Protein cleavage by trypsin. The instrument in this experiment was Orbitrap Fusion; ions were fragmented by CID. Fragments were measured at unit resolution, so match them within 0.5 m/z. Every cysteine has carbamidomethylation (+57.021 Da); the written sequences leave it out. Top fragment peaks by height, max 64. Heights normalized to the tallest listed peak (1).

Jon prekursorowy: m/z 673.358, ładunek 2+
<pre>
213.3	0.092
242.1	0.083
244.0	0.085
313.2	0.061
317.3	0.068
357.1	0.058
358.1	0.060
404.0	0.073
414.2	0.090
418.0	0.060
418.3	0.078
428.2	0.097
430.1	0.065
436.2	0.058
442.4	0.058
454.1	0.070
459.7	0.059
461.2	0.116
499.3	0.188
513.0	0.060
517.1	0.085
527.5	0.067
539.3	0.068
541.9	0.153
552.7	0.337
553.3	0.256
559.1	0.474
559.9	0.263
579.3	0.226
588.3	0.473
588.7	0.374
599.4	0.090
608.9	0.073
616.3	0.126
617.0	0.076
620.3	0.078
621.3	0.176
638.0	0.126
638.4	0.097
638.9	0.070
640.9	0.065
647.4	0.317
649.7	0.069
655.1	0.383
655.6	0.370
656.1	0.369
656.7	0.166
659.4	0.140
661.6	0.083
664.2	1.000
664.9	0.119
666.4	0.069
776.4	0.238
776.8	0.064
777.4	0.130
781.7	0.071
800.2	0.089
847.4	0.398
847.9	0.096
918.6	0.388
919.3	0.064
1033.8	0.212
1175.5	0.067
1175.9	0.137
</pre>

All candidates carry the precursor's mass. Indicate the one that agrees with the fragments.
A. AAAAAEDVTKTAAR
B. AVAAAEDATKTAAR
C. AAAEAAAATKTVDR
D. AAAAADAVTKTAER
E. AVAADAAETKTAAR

Candidate E. Number of matched b and y ions: 5 for A, 13 for B, 2 for C, 3 for D and 18 for E.

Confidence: 0.99
Marked peaks: 317.3 y3; 418.3 y4; 647.4 y6; 776.4 y7; 847.4 y8; 918.6 y9; 459.7 y9++; 1033.8 y10; 552.7 y11++; 1175.5 y12; 588.3 y12++; 638.0 y13++; 242.1 b3; 313.2 b4; 428.2 b5; 499.3 b6; 800.2 b9; 664.2 p-H2O++